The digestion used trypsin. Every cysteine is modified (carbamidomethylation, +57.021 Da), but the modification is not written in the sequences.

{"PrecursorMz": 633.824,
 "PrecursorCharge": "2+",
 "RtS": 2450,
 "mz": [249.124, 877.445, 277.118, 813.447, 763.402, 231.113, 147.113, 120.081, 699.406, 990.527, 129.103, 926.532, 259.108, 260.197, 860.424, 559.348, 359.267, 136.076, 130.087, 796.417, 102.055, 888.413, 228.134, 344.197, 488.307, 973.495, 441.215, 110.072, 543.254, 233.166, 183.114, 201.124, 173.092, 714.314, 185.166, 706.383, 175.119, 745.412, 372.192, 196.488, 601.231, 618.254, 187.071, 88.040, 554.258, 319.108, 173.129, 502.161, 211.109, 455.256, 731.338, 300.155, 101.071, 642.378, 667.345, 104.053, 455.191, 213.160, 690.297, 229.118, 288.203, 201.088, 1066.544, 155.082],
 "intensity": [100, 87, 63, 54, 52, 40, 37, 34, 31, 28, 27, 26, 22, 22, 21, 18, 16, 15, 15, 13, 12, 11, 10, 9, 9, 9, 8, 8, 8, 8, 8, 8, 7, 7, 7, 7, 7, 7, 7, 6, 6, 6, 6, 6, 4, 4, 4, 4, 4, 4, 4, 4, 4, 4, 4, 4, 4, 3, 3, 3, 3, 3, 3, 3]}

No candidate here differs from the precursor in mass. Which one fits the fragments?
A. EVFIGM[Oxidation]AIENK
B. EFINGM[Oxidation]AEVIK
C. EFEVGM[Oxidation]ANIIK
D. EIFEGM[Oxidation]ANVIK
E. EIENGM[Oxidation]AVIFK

Which one? B, EFINGM[Oxidation]AEVIK. The number of matched b and y ions is 3 for A, 10 for B, 4 for C, 4 for D and 1 for E.

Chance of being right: 99%
Ion assignments: 249.12 -> a2; 877.45 -> y8; 277.12 -> b2; 813.45 -> y8-CH4SO; 763.40 -> y7; 147.11 -> y1; 120.08 -> immonium F; 699.41 -> y7-CH4SO; 990.53 -> y9; 129.10 -> y1-H2O; 926.53 -> y9-CH4SO; 259.11 -> b2-H2O; 260.20 -> y2; 860.42 -> y8-NH3; 559.35 -> y5; 359.27 -> y3; 130.09 -> y1-NH3; 102.06 -> a1; 228.13 -> internal IN; 488.31 -> y4; 973.50 -> y9-NH3; 543.25 -> b5-H2O; 201.12 -> internal EV-CO; 173.09 -> internal AE-CO; 185.17 -> internal VI-CO; 706.38 -> y6; 372.19 -> b3-H2O; 319.11 -> internal NGM[Oxidation]; 211.11 -> internal EV-H2O; 300.16 -> internal AEV; 642.38 -> y6-CH4SO; 104.05 -> immonium M; 213.16 -> internal VI; 690.30 -> b6-H2O; 229.12 -> internal EV; 201.09 -> internal AE